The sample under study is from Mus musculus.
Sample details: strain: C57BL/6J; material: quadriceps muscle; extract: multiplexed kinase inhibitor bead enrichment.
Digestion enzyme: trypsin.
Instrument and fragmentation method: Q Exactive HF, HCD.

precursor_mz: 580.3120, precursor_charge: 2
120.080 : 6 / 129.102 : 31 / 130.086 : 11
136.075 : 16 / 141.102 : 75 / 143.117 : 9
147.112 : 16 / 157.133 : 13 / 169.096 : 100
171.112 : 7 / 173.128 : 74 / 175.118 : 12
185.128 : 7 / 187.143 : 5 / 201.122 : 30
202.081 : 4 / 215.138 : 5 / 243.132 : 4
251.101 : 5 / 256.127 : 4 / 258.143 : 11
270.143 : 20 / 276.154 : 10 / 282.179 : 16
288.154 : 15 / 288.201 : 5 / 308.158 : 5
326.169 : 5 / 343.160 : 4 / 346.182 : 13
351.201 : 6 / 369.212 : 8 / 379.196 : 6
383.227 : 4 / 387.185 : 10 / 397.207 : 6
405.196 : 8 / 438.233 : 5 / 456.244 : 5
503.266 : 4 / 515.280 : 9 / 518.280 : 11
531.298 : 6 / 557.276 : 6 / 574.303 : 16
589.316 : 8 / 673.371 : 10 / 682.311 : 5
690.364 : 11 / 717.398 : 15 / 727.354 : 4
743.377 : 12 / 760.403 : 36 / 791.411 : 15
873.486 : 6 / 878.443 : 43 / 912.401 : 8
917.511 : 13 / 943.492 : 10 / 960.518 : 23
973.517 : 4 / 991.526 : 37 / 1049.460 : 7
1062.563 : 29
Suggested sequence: PALSTTALEEK (0.99)
Formula: C50H86N12O19
Theoretical neutral mass: 1158.6132 Da
Precursor error: -3.2 ppm
Matched intensity: 63%
Backbone bonds with an ion: 10 of 10
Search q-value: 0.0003
Protein's organism: Mus musculus
Observed mass: 1158.609 Da
Residues whose order the peaks leave open: none
Peak assignments:
129.102 y(1)-H2O
130.086 y(1)-NH3
141.102 a(2)
147.112 y(1)
157.133 int AL-CO
169.096 b(2)
173.128 int LS-CO
185.128 int AL
201.122 int LS
215.138 int LE-CO
243.132 int LE
258.143 y(2)-H2O
276.154 y(2)
282.179 b(3)
351.201 b(4)-H2O
369.212 b(4)
387.185 y(3)-H2O
405.196 y(3)
518.280 y(4)
589.316 y(5)
690.364 y(6)
791.411 y(7)
878.443 y(8)
973.517 y(9)-H2O
991.526 y(9)
1062.563 y(10)